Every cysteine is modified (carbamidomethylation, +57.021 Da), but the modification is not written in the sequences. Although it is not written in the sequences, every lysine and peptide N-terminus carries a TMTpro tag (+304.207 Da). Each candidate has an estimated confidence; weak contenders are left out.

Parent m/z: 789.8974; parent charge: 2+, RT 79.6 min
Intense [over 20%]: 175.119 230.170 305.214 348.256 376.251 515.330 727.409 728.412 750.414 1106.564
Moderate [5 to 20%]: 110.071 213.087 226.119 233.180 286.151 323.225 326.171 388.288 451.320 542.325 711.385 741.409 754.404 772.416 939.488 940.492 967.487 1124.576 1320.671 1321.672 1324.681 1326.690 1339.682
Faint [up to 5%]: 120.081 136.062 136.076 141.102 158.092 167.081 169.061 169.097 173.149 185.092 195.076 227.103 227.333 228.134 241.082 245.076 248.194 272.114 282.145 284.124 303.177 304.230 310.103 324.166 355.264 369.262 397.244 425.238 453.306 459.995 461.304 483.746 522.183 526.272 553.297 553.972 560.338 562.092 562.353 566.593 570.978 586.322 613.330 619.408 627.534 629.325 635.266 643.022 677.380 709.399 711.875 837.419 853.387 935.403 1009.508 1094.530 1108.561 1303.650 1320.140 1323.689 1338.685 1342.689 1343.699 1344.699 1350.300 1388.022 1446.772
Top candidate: APS(+79.97)PDPDLVQR (confidence 99%)
Formula: C59[13C]7H109N16[15N]2O24P; Theoretical neutral mass: 1577.7775 Da; Explained intensity: 40%; Bond coverage: 6 of 10; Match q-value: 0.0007; Measured neutral mass: 1577.780 Da; Residues whose order the peaks leave open: P2-S3, P4-D5, P6-D7, L8-V9
Peak labels: 727.41 -> y6+, 376.25 -> b1+, 515.33 -> y4+, 305.21 -> tag ion, 348.26 -> a1+, 175.12 -> y1+, 542.33 -> b3-H3PO4+, 754.40 -> b5-H3PO4+, 326.17 -> int PDL, 286.15 -> y2-NH3+, 939.49 -> y8+, 613.33 -> y5-NH3+, 709.40 -> y6-H2O+, 158.09 -> y1-NH3+, 553.30 -> int PDLVQ, 303.18 -> y2+, 425.24 -> int PDLV

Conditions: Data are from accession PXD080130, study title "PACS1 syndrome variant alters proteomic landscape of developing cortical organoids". The sample was obtained from Homo sapiens. The sample: material: cortical organoids. Digestion enzyme: trypsin. The mass spectrometer used was Orbitrap Fusion Lumos, with HCD as the fragmentation method.